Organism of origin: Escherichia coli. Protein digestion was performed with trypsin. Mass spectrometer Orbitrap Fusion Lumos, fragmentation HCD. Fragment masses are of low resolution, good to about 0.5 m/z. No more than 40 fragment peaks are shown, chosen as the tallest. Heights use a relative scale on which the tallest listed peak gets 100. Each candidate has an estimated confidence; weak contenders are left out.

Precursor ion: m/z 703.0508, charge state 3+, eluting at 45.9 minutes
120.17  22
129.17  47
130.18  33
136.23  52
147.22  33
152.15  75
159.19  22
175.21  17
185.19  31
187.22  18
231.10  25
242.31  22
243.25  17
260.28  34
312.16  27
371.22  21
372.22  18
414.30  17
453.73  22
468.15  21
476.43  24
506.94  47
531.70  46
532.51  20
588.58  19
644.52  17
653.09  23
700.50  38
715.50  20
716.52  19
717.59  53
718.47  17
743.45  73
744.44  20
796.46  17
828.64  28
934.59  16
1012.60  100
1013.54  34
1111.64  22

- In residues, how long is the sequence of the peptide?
  The peptide has 17 residues.

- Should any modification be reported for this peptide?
  No, none to report.

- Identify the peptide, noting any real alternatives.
  1) LAVRPYPHQLEEWVELK [99%]

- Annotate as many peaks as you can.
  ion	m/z
b12(2+)	717.59
imm Y	136.23
y1-H2O	129.17
b9(2+)	531.70
b6	700.50
y2	260.28
y1	147.22
b2	185.19
b11(2+)	653.09
y2-H2O	242.31
imm W	159.19
y3-H2O	371.22
b8(2+)	468.15
b10(2+)	588.58
b8	934.59

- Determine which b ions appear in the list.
  b2, b6, b8, b9, b10, b11 and b12.

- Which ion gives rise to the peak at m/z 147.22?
  m/z 147.22 is labelled y1, which refers to the last residue (K), charge 1+.

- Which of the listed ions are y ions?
  y1 and y2.

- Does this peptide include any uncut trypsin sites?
  No site was missed.